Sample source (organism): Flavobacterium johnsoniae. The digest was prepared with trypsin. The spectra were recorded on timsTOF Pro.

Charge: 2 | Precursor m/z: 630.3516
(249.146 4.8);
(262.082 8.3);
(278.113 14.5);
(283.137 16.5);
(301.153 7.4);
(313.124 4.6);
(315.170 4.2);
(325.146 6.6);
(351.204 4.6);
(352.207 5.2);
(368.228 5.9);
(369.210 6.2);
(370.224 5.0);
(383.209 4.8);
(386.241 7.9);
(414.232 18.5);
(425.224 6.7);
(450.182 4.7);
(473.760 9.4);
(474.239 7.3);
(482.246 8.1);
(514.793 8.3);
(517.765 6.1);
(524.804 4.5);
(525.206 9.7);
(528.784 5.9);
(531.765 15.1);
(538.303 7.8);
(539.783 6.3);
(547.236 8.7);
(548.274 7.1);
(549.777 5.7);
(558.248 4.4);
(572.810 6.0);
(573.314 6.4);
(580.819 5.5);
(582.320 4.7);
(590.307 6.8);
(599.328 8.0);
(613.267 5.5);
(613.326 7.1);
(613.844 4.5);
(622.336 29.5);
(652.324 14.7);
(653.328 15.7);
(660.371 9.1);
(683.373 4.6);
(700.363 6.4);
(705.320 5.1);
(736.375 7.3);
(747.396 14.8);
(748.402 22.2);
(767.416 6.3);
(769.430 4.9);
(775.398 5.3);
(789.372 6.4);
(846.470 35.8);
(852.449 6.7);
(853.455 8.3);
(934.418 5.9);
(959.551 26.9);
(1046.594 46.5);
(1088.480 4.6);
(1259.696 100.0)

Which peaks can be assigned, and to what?
660.371: y5 | 747.396: y6 | 846.470: y7 | 959.551: y8 | 1046.594: y9 | 580.819: y10++ | 301.153: b3 | 414.232: b4 | 514.793: y9-H2O++ | 283.137: b3-H2O | 582.320: b6-H2O | 386.241: a4 | 1259.696: parent

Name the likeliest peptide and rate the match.
VNSIVSELDRK, probability 0.99

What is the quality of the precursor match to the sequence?
Since the calculated m/z is 630.3513, the error works out to +0.4 ppm.

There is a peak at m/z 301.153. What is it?
Peak m/z 301.153 -> b3: the first 3 residues (VNS), charge 1+.

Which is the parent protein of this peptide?
DUF4292 domain-containing protein (BKM63_06415, A0A1J7BUX3), residues 102 to 112 (shared; other genes: 1).